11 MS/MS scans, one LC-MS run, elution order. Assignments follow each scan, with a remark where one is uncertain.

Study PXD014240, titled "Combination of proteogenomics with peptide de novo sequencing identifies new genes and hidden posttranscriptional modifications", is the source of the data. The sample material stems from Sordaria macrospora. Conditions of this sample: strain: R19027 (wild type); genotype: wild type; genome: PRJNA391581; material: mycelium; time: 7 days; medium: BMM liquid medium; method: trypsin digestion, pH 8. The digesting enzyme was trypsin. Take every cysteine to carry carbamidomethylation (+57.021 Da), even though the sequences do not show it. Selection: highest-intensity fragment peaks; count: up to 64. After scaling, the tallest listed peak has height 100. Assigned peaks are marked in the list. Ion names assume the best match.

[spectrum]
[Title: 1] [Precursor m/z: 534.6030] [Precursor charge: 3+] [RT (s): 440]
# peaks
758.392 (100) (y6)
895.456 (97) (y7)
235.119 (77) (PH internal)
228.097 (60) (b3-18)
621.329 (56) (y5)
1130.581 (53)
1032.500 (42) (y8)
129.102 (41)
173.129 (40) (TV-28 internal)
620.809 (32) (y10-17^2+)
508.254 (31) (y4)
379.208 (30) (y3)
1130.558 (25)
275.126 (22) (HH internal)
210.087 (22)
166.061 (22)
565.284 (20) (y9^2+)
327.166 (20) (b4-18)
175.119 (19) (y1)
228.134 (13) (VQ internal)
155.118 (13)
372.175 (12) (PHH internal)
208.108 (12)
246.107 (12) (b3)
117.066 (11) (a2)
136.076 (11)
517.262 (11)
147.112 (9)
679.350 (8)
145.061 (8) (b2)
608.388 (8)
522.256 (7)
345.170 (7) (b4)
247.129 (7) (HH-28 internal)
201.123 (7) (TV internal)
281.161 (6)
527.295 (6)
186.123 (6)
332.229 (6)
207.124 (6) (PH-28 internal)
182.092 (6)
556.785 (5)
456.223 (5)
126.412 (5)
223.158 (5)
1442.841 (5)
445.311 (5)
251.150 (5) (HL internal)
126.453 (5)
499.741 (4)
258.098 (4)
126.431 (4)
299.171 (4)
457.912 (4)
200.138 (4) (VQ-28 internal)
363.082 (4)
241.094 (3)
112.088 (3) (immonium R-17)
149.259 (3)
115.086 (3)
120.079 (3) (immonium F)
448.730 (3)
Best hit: GSTVQPHHHLEGFR
Confidence: 99%
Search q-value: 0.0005 | Peptide ends: one end was not made by the enzyme

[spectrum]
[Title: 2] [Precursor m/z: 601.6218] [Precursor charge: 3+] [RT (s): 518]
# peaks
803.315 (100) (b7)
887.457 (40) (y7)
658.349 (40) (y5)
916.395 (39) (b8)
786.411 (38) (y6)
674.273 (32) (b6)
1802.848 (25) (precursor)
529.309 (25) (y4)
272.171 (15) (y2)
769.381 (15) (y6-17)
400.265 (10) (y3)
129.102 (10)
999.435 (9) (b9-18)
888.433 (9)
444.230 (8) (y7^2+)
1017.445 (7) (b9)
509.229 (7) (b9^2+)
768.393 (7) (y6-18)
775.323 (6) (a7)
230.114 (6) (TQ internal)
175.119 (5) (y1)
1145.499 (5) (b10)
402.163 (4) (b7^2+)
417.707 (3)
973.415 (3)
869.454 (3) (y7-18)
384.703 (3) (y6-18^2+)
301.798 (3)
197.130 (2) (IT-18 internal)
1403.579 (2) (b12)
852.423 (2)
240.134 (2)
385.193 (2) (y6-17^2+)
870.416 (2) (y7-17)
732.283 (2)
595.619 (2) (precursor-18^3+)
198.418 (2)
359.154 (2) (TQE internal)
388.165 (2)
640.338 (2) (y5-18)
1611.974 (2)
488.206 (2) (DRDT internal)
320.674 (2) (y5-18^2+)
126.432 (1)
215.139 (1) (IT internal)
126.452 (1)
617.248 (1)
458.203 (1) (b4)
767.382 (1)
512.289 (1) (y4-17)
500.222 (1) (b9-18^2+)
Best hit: ADRDTDEITQEEKPR
Confidence: 99%
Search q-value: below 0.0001 | Peptide ends: one end was not made by the enzyme

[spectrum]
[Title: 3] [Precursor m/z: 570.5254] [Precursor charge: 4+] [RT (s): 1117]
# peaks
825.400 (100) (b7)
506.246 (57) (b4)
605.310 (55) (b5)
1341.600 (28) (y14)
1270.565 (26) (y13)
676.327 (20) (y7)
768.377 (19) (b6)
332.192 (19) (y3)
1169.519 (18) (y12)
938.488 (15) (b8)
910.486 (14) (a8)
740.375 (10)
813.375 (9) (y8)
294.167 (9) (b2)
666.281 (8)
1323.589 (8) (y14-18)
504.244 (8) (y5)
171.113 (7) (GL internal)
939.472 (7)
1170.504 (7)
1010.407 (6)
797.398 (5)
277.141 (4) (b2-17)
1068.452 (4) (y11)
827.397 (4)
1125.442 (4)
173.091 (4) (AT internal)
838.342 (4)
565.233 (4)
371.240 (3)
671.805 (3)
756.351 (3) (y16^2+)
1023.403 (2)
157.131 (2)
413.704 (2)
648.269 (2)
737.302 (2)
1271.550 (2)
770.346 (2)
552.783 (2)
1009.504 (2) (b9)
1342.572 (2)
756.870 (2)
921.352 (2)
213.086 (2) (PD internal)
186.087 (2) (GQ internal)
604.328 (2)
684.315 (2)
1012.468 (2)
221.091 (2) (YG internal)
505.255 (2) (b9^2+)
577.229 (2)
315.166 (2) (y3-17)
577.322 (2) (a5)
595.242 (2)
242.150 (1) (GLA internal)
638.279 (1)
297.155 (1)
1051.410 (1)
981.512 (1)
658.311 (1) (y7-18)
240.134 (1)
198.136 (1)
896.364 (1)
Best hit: HRPDVYGLATTN[Ammonia-loss]GTHATGDGQK
Confidence: 70%

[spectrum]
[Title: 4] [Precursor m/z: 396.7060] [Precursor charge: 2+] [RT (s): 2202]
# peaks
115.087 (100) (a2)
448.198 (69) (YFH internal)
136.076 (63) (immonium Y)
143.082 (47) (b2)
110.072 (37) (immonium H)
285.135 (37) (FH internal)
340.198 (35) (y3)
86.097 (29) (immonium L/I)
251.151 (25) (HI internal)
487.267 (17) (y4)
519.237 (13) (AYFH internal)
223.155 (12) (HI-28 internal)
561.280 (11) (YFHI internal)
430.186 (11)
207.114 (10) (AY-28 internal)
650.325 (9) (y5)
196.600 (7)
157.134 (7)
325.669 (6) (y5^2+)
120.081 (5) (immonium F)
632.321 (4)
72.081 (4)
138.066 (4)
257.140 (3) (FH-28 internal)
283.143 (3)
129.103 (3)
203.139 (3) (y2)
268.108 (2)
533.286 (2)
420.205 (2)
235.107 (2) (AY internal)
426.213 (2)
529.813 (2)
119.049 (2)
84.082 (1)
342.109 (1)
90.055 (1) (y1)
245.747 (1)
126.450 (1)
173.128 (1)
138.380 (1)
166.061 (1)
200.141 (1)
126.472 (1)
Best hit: AAYFHIA
Confidence: 95%
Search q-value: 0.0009 | Peptide ends: one end was not made by the enzyme

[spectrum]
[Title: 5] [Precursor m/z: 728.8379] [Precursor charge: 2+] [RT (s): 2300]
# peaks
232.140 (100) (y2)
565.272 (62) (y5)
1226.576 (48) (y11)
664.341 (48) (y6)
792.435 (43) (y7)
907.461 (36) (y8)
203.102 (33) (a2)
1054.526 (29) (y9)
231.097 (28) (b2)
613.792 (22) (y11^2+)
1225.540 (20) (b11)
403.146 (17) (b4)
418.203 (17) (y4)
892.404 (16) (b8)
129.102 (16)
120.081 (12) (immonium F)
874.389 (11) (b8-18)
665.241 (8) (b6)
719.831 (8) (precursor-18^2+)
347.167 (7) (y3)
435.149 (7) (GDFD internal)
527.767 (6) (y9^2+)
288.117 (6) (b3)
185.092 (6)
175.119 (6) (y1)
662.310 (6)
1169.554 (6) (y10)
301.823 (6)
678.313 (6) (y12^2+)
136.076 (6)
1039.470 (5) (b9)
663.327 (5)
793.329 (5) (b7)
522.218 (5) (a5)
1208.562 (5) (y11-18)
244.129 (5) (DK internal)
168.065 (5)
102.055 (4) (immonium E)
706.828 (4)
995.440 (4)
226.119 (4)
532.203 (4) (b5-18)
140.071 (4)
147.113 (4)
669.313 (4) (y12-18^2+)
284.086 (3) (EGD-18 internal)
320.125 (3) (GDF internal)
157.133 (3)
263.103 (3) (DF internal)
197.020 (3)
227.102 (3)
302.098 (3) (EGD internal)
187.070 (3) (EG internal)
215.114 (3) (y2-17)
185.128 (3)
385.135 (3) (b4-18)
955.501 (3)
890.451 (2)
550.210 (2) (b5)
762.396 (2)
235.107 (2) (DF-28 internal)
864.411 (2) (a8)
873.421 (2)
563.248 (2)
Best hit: TEGDFDKVFADGR
Confidence: 99%
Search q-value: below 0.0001 | Peptide ends: one end was not made by the enzyme

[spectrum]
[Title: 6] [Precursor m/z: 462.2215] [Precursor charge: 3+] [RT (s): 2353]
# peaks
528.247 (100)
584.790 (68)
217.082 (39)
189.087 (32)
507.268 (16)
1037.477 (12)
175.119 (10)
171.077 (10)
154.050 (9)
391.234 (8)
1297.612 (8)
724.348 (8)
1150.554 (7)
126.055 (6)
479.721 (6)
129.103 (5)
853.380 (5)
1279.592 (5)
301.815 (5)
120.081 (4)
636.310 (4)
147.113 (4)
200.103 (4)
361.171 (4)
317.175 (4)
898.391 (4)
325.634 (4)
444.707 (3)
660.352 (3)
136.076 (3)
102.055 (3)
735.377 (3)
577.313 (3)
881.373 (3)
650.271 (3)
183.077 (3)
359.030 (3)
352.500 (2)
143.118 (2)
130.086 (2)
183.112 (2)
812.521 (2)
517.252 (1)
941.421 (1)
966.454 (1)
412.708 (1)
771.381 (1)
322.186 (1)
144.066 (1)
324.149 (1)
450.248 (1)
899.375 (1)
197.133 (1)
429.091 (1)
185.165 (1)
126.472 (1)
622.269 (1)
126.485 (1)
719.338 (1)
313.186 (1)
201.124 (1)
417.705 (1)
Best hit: no confident match

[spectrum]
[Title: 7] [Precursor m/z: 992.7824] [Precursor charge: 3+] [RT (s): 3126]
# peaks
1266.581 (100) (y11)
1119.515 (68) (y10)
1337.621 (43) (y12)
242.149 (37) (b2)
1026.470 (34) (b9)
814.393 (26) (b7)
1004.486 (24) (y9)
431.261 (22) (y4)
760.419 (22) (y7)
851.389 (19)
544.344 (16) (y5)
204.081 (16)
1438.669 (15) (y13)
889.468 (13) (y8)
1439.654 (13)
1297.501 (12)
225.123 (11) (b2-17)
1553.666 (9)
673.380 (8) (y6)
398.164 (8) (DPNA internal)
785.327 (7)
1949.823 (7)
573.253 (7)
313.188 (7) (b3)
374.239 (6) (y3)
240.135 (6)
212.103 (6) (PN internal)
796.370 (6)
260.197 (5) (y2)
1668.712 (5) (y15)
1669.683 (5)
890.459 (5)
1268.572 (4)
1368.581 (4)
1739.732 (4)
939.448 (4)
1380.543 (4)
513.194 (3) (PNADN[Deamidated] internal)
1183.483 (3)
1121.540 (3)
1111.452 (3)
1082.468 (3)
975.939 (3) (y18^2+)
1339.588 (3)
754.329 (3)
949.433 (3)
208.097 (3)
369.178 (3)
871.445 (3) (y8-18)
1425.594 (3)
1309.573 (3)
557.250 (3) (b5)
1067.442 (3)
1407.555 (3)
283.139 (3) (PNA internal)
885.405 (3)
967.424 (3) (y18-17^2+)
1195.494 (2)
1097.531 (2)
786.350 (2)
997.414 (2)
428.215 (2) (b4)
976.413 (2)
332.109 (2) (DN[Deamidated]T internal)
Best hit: IQADEKEPDPNADN[Deamidated]TAFDDESELGNLK
Confidence: 60%
Close rivals: IQADEKEPDPN[Deamidated]ADNTAFDDESELGNLK, 30%
Same sequence; the site is what is uncertain.

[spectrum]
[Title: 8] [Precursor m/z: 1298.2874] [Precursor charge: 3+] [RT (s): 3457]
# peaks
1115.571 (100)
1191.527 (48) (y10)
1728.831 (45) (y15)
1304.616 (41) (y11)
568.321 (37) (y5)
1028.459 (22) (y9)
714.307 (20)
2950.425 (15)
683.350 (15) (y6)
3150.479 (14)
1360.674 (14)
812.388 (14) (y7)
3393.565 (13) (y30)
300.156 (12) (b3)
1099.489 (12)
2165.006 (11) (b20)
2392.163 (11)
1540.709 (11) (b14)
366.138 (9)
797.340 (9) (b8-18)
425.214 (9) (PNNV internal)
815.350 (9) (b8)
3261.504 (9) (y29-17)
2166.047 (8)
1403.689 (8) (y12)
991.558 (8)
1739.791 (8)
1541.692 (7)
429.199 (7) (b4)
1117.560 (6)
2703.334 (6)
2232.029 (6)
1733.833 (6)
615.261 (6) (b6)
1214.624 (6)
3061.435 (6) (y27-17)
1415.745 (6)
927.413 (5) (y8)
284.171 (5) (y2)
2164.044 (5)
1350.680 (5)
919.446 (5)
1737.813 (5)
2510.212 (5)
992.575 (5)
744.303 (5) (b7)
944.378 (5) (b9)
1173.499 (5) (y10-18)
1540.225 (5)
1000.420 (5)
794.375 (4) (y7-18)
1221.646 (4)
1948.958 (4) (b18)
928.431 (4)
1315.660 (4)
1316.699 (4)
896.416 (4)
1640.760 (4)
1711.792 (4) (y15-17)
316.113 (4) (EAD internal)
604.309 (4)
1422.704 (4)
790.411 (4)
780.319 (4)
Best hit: AEVEADEAETEPLRPTPITDPNNVIYTDEN[Deamidated]GVQHK
Confidence: 98%
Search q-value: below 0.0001

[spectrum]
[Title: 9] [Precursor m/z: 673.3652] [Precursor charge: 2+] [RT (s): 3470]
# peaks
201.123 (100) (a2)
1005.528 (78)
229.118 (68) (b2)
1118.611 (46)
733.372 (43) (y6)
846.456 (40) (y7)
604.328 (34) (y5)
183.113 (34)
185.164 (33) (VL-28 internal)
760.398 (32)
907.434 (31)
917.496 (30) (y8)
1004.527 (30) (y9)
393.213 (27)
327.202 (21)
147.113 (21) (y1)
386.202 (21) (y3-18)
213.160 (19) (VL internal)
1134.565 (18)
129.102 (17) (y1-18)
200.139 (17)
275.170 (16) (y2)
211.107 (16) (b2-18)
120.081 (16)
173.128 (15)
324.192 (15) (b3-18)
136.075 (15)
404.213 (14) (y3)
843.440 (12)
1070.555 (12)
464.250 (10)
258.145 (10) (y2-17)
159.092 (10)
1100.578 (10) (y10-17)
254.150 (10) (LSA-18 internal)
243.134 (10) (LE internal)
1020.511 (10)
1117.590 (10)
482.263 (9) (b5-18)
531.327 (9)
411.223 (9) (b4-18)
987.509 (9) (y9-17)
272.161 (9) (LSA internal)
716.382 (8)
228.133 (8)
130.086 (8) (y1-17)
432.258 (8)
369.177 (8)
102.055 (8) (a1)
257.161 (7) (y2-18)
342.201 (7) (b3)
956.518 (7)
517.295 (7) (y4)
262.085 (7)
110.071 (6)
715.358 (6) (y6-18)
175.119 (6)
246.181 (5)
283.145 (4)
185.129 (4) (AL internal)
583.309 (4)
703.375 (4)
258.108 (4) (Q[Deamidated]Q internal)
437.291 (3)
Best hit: EVLSALESIQ[Deamidated]QK
Confidence: 99%
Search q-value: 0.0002

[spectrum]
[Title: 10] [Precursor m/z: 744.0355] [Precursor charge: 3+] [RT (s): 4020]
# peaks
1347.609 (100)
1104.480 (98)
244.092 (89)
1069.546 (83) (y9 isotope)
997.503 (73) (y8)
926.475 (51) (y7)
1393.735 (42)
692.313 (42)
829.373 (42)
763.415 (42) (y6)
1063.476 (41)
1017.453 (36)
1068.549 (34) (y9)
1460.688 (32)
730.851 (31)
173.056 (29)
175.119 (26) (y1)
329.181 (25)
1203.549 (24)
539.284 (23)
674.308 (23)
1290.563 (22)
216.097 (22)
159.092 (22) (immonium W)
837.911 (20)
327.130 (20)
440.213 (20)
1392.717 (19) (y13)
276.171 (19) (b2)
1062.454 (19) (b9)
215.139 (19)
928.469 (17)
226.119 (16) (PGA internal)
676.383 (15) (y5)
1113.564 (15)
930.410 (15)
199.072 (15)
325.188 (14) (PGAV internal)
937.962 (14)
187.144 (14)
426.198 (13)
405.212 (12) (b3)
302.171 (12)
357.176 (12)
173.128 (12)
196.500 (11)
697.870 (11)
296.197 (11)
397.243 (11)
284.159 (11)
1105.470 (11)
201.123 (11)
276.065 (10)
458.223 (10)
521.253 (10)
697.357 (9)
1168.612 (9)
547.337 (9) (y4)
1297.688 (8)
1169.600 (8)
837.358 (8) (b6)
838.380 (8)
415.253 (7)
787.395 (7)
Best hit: FKEMDWPGAVAAYSEMIKR selected as M+1
Confidence: 99%
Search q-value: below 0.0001

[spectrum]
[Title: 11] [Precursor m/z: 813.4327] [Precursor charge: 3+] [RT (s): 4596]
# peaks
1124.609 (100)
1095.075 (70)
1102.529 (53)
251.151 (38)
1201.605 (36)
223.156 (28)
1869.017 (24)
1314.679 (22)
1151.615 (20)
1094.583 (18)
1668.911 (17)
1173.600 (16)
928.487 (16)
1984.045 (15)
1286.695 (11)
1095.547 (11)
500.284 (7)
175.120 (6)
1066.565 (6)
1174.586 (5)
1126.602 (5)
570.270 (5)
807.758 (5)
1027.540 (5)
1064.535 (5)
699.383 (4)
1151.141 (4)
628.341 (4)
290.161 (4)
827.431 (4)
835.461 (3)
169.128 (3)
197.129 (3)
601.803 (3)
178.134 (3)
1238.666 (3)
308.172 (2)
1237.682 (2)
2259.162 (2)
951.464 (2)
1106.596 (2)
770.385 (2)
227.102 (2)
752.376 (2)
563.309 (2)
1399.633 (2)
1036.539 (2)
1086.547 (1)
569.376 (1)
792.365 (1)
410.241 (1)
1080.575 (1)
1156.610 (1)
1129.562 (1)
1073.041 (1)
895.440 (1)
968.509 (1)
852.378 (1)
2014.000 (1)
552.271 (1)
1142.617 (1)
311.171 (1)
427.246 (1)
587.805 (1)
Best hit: unassigned